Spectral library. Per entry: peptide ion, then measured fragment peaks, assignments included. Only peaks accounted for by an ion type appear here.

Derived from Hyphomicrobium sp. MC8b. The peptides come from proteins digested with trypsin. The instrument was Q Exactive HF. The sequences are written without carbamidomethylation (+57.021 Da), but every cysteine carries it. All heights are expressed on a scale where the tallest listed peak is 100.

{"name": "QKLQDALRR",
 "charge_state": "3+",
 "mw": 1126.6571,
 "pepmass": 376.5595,
 "peaks": {"666.35": [3, "b6-H2O"], "613.34": [8, "b5"], "498.31": [11, "b4"], "436.26": [33, "y7^2"], "427.28": [14, "y3-NH3"], "379.72": [16, "y6^2"], "371.21": [12, "y6-NH3^2"], "370.71": [4, "y6-H2O^2"], "370.56": [4, "precursor-H2O^3"], "315.69": [8, "y5^2"], "314.19": [11, "y2-NH3"], "258.17": [77, "y4^2"], "249.66": [3, "b4^2"], "242.15": [4, "internal LQ"], "240.13": [17, "b2-NH3"], "239.15": [23, "b2-H2O"], "175.12": [83, "y1"], "158.09": [15, "y1-NH3"], "157.11": [4, "y1-H2O"], "120.08": [8, "b2-H2O^2"], "112.09": [23, "imm. R-NH3"], "101.07": [8, "a1"], "86.10": [100, "imm. L/I"], "84.08": [73, "imm. K-NH3"], "84.05": [24, "imm. Q-NH3"]}}
Estimated confidence: 0.99

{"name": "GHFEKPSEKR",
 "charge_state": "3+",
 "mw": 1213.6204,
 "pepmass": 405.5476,
 "peaks": {"744.44": [9, "y6"], "616.34": [77, "y5"], "599.32": [10, "y5-NH3"], "598.33": [8, "y5-H2O"], "519.29": [36, "y4"], "502.27": [4, "y4-NH3"], "501.28": [3, "y4-H2O"], "471.20": [2, "b4"], "432.26": [6, "y3"], "342.16": [23, "b3"], "324.14": [9, "b3-H2O"], "308.67": [12, "y5^2"], "303.21": [46, "y2"], "286.19": [3, "y2-NH3"], "285.13": [7, "internal HF"], "277.12": [3, "internal FE"], "257.14": [6, "internal HF-CO"], "249.12": [17, "internal FE-CO"], "195.09": [100, "b2"], "185.09": [3, "internal PS"], "175.12": [46, "y1"], "167.09": [52, "a2"], "158.09": [3, "y1-NH3"], "157.10": [2, "internal PS-CO"], "120.08": [37, "imm. F"], "112.09": [3, "imm. R-NH3"], "110.07": [46, "imm. H"], "102.06": [3, "imm. E"], "84.08": [51, "imm. K-NH3"]}}
Estimated confidence: 0.99

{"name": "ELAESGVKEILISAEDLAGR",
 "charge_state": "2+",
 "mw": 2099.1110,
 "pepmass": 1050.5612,
 "peaks": {"1858.01": [10, "y18"], "1786.95": [8, "y17"], "1657.92": [33, "y16"], "1570.88": [30, "y15"], "1414.79": [97, "y13"], "1397.77": [6, "y13-NH3"], "1286.69": [97, "y12"], "1282.73": [6, "b12"], "1268.69": [14, "y12-H2O"], "1169.63": [9, "b11"], "1157.65": [74, "y11"], "1056.56": [14, "b10"], "1044.57": [100, "y10"], "1041.56": [28, "precursor-H2O^2"], "1038.55": [6, "b10-H2O"], "943.47": [22, "b9"], "931.48": [66, "y9"], "929.50": [12, "y18^2"], "925.47": [16, "b9-H2O"], "829.46": [8, "y16^2"], "818.40": [88, "y8"], "814.43": [9, "b8"], "731.37": [18, "y7"], "707.90": [8, "y13^2"], "686.33": [11, "b7"], "668.32": [8, "b7-H2O"], "660.33": [10, "y6"], "587.27": [14, "b6"], "569.26": [9, "b6-H2O"], "531.29": [20, "y5"], "443.21": [7, "b4"], "425.20": [8, "b4-H2O"], "416.26": [60, "y4"], "371.23": [7, "internal KEI"], "314.17": [16, "b3"], "303.18": [14, "y3"], "296.16": [18, "b3-H2O"], "288.12": [10, "internal AES"], "274.10": [7, "internal ESG"], "243.13": [20, "b2"], "232.14": [11, "y2"], "215.14": [37, "a2"], "201.09": [26, "internal AE"], "175.12": [22, "y1"]}}
Estimated confidence: 0.99

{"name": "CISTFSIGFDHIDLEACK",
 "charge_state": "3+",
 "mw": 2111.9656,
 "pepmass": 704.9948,
 "peaks": {"1304.59": [11, "y11"], "1100.50": [5, "y9"], "985.47": [6, "y8"], "848.42": [7, "y7"], "735.33": [14, "y6"], "652.80": [3, "y11^2"], "620.30": [7, "y5"], "507.22": [5, "y4"], "457.18": [4, "internal GFDH"], "423.19": [3, "internal STFS"], "378.18": [10, "y3"], "366.18": [4, "internal DHI"], "361.15": [3, "b3"], "343.14": [5, "b3-H2O"], "336.15": [3, "internal STF"], "318.14": [11, "internal STF-H2O"], "307.14": [14, "y2"], "290.11": [2, "y2-NH3"], "289.13": [2, "y2-H2O"], "274.12": [10, "b2"], "258.14": [2, "internal SIG"], "253.09": [3, "internal DH"], "246.13": [100, "a2"], "235.11": [5, "internal FS"], "201.12": [5, "internal IS"], "189.09": [6, "internal ST"], "183.11": [4, "internal IS-H2O"], "173.13": [7, "internal IS-CO"], "161.09": [2, "internal ST-CO"], "147.11": [6, "y1"]}}
Estimated confidence: 0.99